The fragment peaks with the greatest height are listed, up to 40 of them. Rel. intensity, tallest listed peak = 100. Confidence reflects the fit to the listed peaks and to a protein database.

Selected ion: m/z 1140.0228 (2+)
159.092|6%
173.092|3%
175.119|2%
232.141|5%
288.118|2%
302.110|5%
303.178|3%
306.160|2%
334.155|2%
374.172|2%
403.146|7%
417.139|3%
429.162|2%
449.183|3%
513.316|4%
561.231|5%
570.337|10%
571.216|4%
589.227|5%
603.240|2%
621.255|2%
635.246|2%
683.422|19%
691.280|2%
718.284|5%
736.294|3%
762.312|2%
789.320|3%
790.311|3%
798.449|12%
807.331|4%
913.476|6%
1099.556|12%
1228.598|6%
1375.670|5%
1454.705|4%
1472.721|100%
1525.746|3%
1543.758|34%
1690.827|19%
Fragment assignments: 159.09 is imm. W, 173.09 is b2, 175.12 is y1, 232.14 is y2, 288.12 is b3, 303.18 is y3, 306.16 is int. WF-CO, 334.16 is int. WF, 374.17 is int. PFE, 403.15 is b4, 417.14 is int. DDW, 449.18 is int. DWF, 513.32 is y5, 561.23 is a5, 570.34 is y6, 571.22 is b5-H2O, 589.23 is b5, 683.42 is y7, 718.28 is b6-H2O, 736.29 is b6, 789.32 is b7-H2O, 790.31 is int. PFEWDD, 798.45 is y8, 807.33 is b7, 913.48 is y9, 1099.56 is y10, 1228.60 is y11, 1375.67 is y12, 1454.71 is y13-H2O, 1472.72 is y13, 1525.75 is y14-H2O, 1543.76 is y14, 1690.83 is y15
Putative IDs:
1. TADDWFAPFEWDDLGPLAGR, 99%
Chemical formula: C106H143N25O32
Theoretical neutral mass: 2278.0331 Da
Precursor mass error: -0.9 ppm
Explained intensity: 95%
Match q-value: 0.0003
From protein: Ubiquinone biosynthesis O-methyltransferase (ubiG6, A0ABY3ZBY7)
Protein's organism: Streptomyces rimosus
Neutral mass: 2278.031 Da
Order not shown by the fragments: T1-A2, P16-L17

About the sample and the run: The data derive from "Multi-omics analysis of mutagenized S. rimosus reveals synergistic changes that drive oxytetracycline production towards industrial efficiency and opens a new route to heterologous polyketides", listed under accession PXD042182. Derived from Streptomyces rimosus subsp. rimosus. Conditions of this sample: material: cells. Enzymatic digestion was performed using trypsin. Instrument | Q Exactive HF. Processing: isotope clusters collapsed and converted to charge 1; other peaks left as measured.